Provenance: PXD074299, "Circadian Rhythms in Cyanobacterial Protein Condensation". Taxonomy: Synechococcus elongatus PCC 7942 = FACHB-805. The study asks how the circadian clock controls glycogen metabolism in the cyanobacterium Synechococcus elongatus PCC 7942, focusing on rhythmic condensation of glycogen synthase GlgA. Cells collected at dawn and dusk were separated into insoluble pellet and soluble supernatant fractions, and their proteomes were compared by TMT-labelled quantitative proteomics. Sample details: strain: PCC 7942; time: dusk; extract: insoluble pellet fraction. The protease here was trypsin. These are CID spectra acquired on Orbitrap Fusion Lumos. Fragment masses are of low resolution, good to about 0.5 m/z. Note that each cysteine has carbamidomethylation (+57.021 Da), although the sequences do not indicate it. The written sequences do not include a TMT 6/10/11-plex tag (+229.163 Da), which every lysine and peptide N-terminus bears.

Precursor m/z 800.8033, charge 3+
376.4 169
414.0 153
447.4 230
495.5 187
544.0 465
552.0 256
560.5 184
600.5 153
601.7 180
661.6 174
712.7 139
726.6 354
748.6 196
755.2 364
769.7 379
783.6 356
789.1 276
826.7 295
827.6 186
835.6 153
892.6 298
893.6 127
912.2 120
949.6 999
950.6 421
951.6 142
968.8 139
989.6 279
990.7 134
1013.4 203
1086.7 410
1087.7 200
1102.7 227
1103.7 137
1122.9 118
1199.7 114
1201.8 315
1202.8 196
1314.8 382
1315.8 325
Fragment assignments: y1+ at 376.4, y2+ at 447.4, y3+ at 560.5, y4+ at 661.6, y5+ at 748.6, y6+ at 835.6, y7+ at 892.6, y8+ at 949.6, y9+ at 1086.7, y9++ at 544.0, y10+ at 1199.7, y10++ at 600.5, b7++ at 414.0, b8+ at 989.6, b9+ at 1102.7, b9++ at 552.0, b10+ at 1201.8, b10++ at 601.7, b11+ at 1314.8, b12++ at 726.6, b13++ at 755.2, b14++ at 783.6, b19++ at 1013.4, b17-H2O++ at 912.2, b18-H2O++ at 968.8, b8++ or b3-H2O+ at 495.5, y7+ 13C at 893.6, y8+ 13C at 950.6, b8+ 13C at 990.7, y9+ 13C at 1087.7, b9+ 13C at 1103.7, b10+ 13C at 1202.8, b11+ 13C at 1315.8
Leading candidate: LGLAGQGYLVLHGGSSTLAK
P(correct): 99%
Competing matches: none in contention
Mods: only the fixed ones
Chemical formula: C103[13C]8H184N26[15N]2O30
Theoretical neutral mass: 2399.3942 Da
Explained intensity: 85%
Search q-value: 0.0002
Precursor neutral mass: 2399.388 Da
Order not shown by the fragments: L1-G7